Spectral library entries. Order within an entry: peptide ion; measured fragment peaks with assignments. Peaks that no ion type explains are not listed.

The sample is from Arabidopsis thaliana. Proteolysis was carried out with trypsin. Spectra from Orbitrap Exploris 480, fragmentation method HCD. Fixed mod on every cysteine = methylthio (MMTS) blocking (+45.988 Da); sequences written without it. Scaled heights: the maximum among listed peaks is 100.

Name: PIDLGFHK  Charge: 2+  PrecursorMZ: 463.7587
120.081(51) imm(F)
129.103(20) y1-18
130.087(13) y1-17
147.113(20) y1
171.113(2) int(LG)
177.103(2) int(GF-28)
183.150(100) a2
201.124(14) int(ID-28)
205.098(2) int(GF)
211.145(16) b2
229.119(16) int(ID)
266.162(15) y2-18
284.172(29) y2
285.135(4) int(FH)
326.172(21) b3
342.157(4) int(GFH)
390.707(2) b7^2+
411.261(2) a4
415.234(2) y7^2+
431.241(4) y3
433.210(2) int(DLGF)
439.256(2) b4
454.755(3) parent-18^2+
455.241(3) parent-17^2+
470.252(2) y4-18
488.262(13) y4
496.278(4) b5
601.347(22) y5
615.350(2) a6
643.348(2) b6
698.364(10) y6-18
716.374(68) y6
811.448(5) y7-18
829.458(38) y7
How sure: confident, 99%

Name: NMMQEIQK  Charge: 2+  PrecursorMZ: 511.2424
129.103(10) y1-18
130.087(12) y1-17
147.114(29) y1
218.096(100) a2
246.092(28) b2
258.146(27) y2-17
260.107(22) int(MQ)
275.173(33) y2
360.105(10) b3-17
388.256(21) y3
389.150(32) int(MQE)
517.298(27) y4
628.332(27) y5-17
645.359(51) y5
776.398(97) y6
How sure: confident, 99%

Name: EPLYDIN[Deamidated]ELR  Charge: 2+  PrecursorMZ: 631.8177
136.076(66) imm(Y)
158.093(3) y1-17
175.119(14) y1
183.150(12) int(PL-28)
199.108(11) a2
201.124(2) int(DI-28)
209.093(23) b2-18
211.145(6) int(PL)
227.103(5) b2
229.119(3) int(DI)
249.160(24) int(LY-28)
251.104(2) int(YD-28)
271.178(3) y2-17
277.156(4) int(LY)
279.099(4) int(YD)
288.204(17) y2
322.177(4) b3-18
340.188(3) b3
358.163(2) int(IN[Deamidated]E)
392.182(11) int(LYD)
399.237(2) y3-18
417.247(18) y3
473.189(2) int(DIN[Deamidated]E)
485.241(4) b4-18
489.239(2) int(PLYD)
515.248(1) y4-17
532.274(30) y4
567.297(3) y9^2+
600.268(5) b5-18
645.358(48) y5
742.377(3) y6-18
743.362(3) y6-17
760.385(100) y6
905.445(2) y7-18
906.429(2) y7-17
923.449(73) y7
1019.513(2) y8-17
1036.534(36) y8
1133.594(2) y9
How sure: confident, 99%

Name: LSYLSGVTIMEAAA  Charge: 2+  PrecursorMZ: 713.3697
136.076(100) imm(Y)
143.082(24) y2-18
161.093(46) y2
201.124(23) b2
232.130(13) y3
332.128(20) int(MEA)
346.176(19) b3-18
357.215(9) int(LSGV)
364.188(17) b3
403.165(11) int(MEAA)
475.223(12) int(TIME)
720.399(11) b7
803.432(27) b8-18
821.436(11) b8
934.531(12) b9
How sure: confident, 99%